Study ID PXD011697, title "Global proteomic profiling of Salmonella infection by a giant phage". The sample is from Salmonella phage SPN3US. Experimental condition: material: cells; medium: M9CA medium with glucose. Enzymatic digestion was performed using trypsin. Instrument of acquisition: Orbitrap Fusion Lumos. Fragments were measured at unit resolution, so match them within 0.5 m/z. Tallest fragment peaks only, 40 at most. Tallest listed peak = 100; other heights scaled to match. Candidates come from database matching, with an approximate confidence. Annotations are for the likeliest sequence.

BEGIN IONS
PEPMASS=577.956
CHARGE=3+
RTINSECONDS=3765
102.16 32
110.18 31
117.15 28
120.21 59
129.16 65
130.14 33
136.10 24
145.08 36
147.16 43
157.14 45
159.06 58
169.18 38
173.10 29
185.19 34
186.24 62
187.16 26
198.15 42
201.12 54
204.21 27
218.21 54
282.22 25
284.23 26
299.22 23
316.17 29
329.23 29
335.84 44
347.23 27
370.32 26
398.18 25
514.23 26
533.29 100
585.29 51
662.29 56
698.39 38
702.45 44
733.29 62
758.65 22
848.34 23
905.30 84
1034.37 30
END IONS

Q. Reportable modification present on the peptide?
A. Yes. To be listed: carbamidomethylation on K5.

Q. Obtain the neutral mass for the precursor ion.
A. The m/z less the proton mass (1.00728), all multiplied by 3, is 1730.846 Da.

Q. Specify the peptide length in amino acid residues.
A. 16 amino acid residues.

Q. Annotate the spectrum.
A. [(147.16, "y1"), (218.21, "y2"), (347.23, "y3"), (533.29, "y4"), (662.29, "y5"), (733.29, "y6"), (848.34, "y7"), (905.30, "y8"), (1034.37, "y9"), (702.45, "y12++"), (758.65, "y13++"), (145.08, "b2"), (329.23, "b4"), (514.23, "b5"), (585.29, "b6"), (698.39, "b7"), (129.16, "y1-H2O"), (284.23, "b6-H2O++"), (117.15, "a2"), (159.06, "Imm-W")]

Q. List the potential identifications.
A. GSALK[Carbamidomethyl]ALEGDAEWEAK
How sure: 90%
Lower-ranked matches: n/a

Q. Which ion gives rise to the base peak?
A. m/z: 533.29 | Ion: y4 | Description: the last 4 residues (WEAK), charge 1+